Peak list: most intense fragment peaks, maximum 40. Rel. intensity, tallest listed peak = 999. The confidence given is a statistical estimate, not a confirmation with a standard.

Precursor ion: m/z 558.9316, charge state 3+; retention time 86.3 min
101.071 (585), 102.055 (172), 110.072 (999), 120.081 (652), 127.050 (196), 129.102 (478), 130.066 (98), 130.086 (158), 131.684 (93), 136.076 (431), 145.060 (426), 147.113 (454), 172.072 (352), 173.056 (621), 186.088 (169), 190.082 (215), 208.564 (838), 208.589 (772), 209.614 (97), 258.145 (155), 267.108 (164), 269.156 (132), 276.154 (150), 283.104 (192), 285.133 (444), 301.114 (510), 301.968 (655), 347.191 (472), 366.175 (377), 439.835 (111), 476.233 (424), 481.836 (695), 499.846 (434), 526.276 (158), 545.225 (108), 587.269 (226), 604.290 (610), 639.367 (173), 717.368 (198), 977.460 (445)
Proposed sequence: DGQLFHEMIQEAEK
Match probability: 99%
Modified residues: none
Calculated mass: 1673.7719 Da
Share of listed intensity explained: 61%
Backbone bonds with an ion: 9 of 13
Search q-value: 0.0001
Neutral mass: 1673.773 Da
Fragment assignments:
147.113: y1
276.154: y2
347.191: y3
476.233: y4
604.290: y5
717.368: y6
977.460: y8
173.056: b2
301.114: b3
129.102: y1-H2O
130.086: y1-NH3
258.145: y2-H2O
130.066: y2-NH3^2
587.269: y5-NH3
283.104: b3-H2O
145.060: a2
186.088: int. GQ
267.108: int. HE
285.133: int. FH
526.276: int. QLFH
101.071: immonium Q
102.055: immonium E
110.072: immonium H
120.081: immonium F

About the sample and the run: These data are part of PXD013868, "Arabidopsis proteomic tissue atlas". Biological source: Arabidopsis thaliana. The sample: strain: Columbia-0; genotype: wild type. For digestion, trypsin was used. MS instrument: Q Exactive HF | fragmentation: HCD.